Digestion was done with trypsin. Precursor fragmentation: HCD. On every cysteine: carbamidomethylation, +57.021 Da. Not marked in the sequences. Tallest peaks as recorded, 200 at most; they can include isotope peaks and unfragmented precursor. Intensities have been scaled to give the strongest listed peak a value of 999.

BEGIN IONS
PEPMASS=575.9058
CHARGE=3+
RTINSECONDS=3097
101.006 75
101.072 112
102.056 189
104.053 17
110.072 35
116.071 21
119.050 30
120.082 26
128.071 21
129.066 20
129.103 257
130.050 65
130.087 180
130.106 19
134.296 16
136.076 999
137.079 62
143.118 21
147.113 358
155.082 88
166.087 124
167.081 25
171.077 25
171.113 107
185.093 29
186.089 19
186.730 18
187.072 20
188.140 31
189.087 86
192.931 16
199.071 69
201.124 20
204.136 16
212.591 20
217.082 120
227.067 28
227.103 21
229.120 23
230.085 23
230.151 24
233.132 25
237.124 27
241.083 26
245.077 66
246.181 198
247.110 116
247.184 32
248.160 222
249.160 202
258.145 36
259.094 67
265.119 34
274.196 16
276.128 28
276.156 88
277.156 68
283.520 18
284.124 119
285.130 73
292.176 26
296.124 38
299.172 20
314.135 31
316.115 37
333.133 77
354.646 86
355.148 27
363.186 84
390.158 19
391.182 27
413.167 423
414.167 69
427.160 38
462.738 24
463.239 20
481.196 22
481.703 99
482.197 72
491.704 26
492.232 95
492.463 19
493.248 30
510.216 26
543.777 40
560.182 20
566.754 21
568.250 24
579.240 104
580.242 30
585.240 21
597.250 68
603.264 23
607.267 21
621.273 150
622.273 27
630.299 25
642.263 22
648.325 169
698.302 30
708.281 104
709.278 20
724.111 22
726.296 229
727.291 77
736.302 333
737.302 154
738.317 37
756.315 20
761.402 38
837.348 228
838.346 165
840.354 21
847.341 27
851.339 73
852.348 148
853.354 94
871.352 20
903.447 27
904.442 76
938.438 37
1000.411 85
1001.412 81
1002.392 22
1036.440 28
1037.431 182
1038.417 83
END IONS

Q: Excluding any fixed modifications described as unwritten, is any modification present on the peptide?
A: No modifications to list.

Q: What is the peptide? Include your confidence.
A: PGEEPSEYTDEEDTK
Match probability: 99%

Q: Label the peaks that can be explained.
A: y1 +K 147.113; y2 +T 248.160; y3 +D 363.186; y4 +E 492.232; y5 +E 621.273; y6 +D 736.302; y7 +T 837.348; y8 +Y 1000.411; b2 +PG 155.082; b3 +E 284.124; b4 +E 413.167; b5 +P 510.216; b6 +S 597.250; b7 +E 726.296; y1-H2O 129.103; y1-NH3 130.087; y2-H2O 230.151; y2-NH3²⁺ 116.071; y5-H2O 603.264; y8-H2O²⁺ 491.704; b6-H2O 579.240; b7-H2O 708.281; b8-H2O 871.352; a7 698.302; internal PS-H2O 167.081; internal PS 185.093; internal GE 187.072; internal SE-CO 189.087; internal SE-H2O 199.071; internal SE 217.082; internal DE-H2O 227.067; internal EP 227.103; internal YT-CO 237.124; internal EE-H2O 241.083; internal DE 245.077; internal YT-H2O 247.110; internal EE 259.094; internal YT 265.119; internal EPS-H2O 296.124; internal EPS 314.135; internal GEE 316.115; internal SEYT 481.196; imm. E 102.056; imm. Y 136.076; y1-H2O isotope 130.106; imm. Y isotope 137.079; b4 isotope 414.167; b6-H2O isotope 580.242; y5 isotope 622.273; b7-H2O isotope 709.278; y6 isotope 737.302; y7 isotope 838.346; y8 isotope 1001.412

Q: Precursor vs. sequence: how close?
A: The theoretical value, m/z 575.9040, yields a relative error of +3.2 ppm.

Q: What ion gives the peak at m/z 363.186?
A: The peak at m/z 363.186 comes from y3, that is, the last 3 residues (DTK), charge 1+.

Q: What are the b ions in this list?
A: b2, b3, b4, b5, b6 and b7.

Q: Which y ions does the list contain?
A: y1, y2, y3, y4, y5, y6, y7 and y8.